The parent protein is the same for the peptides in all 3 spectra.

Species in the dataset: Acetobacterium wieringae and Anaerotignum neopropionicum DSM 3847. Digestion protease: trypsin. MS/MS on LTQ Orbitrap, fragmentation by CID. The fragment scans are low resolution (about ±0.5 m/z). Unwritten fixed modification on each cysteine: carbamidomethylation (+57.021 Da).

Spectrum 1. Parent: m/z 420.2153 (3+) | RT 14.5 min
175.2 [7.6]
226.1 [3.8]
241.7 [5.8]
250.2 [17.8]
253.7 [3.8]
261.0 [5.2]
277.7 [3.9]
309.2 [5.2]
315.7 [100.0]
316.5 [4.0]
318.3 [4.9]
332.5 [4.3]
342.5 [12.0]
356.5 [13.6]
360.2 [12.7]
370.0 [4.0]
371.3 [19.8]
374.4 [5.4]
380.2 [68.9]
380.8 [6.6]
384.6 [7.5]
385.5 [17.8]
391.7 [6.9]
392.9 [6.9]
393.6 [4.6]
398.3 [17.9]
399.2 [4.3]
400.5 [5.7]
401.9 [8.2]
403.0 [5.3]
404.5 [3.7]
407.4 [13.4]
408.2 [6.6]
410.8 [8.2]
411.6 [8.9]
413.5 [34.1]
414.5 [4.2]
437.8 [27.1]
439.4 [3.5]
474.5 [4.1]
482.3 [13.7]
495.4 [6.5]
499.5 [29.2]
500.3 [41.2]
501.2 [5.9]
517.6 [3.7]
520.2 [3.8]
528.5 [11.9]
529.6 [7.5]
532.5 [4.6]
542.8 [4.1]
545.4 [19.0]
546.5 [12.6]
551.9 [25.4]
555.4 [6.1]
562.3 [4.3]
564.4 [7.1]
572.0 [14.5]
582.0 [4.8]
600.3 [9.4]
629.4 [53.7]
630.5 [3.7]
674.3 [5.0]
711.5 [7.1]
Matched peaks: 175.2 is y1, 499.5 is y4, 380.2 is y6++, 437.8 is y7++, 495.4 is y8++, 551.9 is y9++, 385.5 is b3, 500.3 is b4, 629.4 is b5, 482.3 is b4-H2O or y4-NH3, 501.2 is b4 iso1
Best hit: RIDDEMPARR (confidence 0.99)

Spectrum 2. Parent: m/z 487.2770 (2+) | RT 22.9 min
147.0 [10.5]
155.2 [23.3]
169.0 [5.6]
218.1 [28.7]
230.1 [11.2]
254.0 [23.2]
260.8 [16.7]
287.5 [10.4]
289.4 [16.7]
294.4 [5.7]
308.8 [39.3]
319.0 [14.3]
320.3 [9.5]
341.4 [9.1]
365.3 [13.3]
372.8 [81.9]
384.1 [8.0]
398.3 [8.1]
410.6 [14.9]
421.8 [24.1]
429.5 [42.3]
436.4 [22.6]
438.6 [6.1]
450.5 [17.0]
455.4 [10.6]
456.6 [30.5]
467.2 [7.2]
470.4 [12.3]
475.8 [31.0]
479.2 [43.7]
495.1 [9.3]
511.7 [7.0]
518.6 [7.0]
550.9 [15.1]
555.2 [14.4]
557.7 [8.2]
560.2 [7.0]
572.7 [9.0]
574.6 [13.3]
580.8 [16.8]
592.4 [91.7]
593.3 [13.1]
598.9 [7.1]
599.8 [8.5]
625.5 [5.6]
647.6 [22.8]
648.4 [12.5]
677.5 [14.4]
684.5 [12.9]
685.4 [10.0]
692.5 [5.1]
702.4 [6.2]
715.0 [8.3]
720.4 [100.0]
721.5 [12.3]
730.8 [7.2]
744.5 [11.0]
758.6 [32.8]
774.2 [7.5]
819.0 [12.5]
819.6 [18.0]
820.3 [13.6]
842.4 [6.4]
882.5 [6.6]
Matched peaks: 147.0 is y1, 218.1 is y2, 365.3 is y3, 479.2 is y4, 592.4 is y5, 720.4 is y6, 819.6 is y7, 155.2 is b2, 254.0 is b3, 495.1 is b5, 702.4 is y6-H2O, 593.3 is y5 iso1, 721.5 is y6 iso1
Best hit: GPVQINFAK (confidence 0.99)

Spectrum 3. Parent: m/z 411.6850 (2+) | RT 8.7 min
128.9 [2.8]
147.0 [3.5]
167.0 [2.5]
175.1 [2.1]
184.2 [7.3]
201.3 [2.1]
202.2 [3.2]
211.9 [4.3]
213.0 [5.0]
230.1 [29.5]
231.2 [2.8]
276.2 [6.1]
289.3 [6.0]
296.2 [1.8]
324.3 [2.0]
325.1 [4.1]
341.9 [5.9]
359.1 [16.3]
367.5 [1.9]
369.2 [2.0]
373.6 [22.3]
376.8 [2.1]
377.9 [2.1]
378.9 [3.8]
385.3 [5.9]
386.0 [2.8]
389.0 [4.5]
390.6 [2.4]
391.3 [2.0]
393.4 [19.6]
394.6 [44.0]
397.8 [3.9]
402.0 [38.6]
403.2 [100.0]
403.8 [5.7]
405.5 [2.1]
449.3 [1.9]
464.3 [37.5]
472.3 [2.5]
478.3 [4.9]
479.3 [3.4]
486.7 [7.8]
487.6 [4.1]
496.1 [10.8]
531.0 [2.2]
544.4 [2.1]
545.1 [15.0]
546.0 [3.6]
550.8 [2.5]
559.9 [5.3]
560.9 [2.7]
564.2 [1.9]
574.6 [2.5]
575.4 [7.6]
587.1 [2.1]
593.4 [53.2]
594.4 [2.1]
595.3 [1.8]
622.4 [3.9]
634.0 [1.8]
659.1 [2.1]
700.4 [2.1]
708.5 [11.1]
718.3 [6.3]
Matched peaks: 464.3 is y4, 593.4 is y5, 708.5 is y6, 230.1 is b2, 359.1 is b3, 213.0 is b2-NH3, 496.1 is b5-NH3, 202.2 is a2, 403.2 is precursor-H2O++, 594.4 is y5 iso1
Best hit: NDEPGYK (confidence 0.98)

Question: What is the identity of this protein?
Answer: Type I-C CRISPR-associated protein Cas7/Csd2 (cas7c, A0A5D0WVF5, Acetobacterium wieringae).

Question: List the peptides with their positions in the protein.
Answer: NDEPGYK (67-73), GPVQINFAK (140-148), RIDDEMPARR (262-271).

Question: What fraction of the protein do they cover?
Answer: 9% of the sequence (26 out of 294 residues).